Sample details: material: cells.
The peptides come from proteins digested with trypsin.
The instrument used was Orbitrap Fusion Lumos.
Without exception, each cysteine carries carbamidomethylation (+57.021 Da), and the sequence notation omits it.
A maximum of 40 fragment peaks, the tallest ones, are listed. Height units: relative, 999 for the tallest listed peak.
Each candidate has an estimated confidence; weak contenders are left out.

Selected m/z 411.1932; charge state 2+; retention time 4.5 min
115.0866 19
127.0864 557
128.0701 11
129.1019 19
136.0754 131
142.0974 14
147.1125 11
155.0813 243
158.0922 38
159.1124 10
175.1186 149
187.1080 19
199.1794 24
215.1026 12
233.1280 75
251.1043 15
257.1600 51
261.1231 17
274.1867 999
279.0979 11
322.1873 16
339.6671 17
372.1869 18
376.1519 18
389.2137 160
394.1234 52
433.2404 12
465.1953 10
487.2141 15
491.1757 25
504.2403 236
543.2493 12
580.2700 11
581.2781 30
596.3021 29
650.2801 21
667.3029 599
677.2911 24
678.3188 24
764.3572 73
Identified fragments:
- 175.1186: y1
- 274.1867: y2
- 389.2137: y3
- 504.2403: y4
- 667.3029: y5
- 764.3572: y6
- 155.0813: b2
- 158.0922: y1-NH3
- 257.1600: y2-NH3
- 372.1869: y3-NH3
- 487.2141: y4-NH3
- 650.2801: y5-NH3
- 127.0864: a2
- 187.1080: internal DV-CO
- 215.1026: internal DV
- 233.1280: internal PY-CO
- 251.1043: internal YD-CO
- 261.1231: internal PY
- 279.0979: internal YD
- 376.1519: internal PYD
- 394.1234: internal YDD
- 491.1757: internal PYDD
- 136.0754: imm Y
Peptide call: GPYDDVR
Confidence in the match: confident
Modifications: none | Molecular formula: C35H52N10O13 | Theoretical neutral mass: 820.3715 Da | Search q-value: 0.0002 | Observed mass: 820.372 Da | Order taken from the database: none